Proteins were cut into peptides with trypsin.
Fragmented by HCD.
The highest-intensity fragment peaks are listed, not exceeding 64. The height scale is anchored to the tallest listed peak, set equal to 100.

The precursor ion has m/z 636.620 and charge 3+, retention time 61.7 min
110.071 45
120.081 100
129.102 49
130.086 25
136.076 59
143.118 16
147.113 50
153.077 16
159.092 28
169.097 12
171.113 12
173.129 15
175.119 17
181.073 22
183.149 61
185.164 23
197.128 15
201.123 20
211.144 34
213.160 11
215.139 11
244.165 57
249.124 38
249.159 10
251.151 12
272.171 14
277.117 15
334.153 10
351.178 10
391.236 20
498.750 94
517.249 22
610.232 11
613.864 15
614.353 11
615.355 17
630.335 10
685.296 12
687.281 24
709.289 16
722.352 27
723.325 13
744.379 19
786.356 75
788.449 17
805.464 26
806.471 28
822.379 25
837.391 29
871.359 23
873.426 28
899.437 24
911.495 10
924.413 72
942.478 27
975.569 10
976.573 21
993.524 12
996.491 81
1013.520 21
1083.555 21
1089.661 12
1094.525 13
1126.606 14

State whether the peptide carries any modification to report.
No.

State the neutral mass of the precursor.
That works out to 1906.838 Da: (m/z − 1.00728) × 3.

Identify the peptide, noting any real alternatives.
WNSPAEEGLSDCEVFPK (99%)

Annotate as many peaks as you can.
immonium F: 120.08
y8: 924.41
y2: 244.17
y1: 147.11
y1-H2O: 129.10
y7: 837.39
immonium W: 159.09
y6: 722.35
y1-NH3: 130.09
b8: 871.36
y3: 391.24
y10: 1094.53
b6: 685.30

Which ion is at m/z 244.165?
What appears at m/z 244.165 is y2, namely the last 2 residues (PK), charge 1+.

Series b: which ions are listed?
b6 and b8.

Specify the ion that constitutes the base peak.
Peak m/z 120.081 -> immonium F: the immonium ion of phenylalanine.